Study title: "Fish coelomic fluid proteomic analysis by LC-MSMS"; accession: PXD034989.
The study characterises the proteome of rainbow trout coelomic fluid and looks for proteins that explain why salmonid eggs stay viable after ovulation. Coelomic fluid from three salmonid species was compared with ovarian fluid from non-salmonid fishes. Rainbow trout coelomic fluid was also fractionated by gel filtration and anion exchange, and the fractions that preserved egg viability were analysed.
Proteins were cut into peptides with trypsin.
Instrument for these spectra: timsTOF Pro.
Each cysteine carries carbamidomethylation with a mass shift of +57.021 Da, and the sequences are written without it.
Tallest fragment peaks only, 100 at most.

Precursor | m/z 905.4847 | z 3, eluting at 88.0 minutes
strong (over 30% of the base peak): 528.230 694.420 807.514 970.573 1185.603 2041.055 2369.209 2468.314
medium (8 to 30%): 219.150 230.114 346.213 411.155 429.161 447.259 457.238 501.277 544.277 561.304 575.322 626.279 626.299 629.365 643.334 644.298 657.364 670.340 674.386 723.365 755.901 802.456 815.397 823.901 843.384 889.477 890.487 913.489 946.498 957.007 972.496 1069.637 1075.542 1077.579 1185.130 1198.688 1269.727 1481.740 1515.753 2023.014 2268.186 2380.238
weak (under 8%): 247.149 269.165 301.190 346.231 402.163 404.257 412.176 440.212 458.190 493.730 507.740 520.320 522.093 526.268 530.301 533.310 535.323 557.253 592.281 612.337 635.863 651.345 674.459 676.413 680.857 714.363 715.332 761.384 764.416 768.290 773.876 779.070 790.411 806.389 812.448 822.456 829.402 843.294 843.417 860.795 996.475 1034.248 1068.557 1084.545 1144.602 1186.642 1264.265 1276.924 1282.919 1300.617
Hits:
- VFVTNIQSGEIQEAEVYLPIISHK (confidence 99%)
Modifications: none; Backbone bonds with an ion: 15 of 23; From protein: Complement C4B (Chido/Rodgers blood group) (c4b, A0A8D0CMF4); Precursor neutral mass: 2713.432 Da
Ions assigned:
  694.42 y6
  2369.21 y21
  970.57 y8
  2041.06 y18
  2468.31 y22
  807.51 y7
  957.01 y17++
  2268.19 y20
  674.39 b6
  1185.13 y21++
  1069.64 y9
  346.21 b3
  1077.58 y19++
  544.28 b5-NH3
  913.49 y16++
  219.15 a2
  657.36 b6-NH3
  447.26 b4
  946.50 b9
  561.30 b5
  802.46 b7
  1269.73 y11
  457.24 TNIQ internal
  889.48 b8
  890.49 b8 13C
  1075.54 b10
  1198.69 y10
  247.15 b2
  402.16 QSGE internal
  676.41 y6-H2O
  458.19 QEAE internal
  404.26 y7++
  533.31 a5
  1068.56 y19-H2O++
  535.32 y9++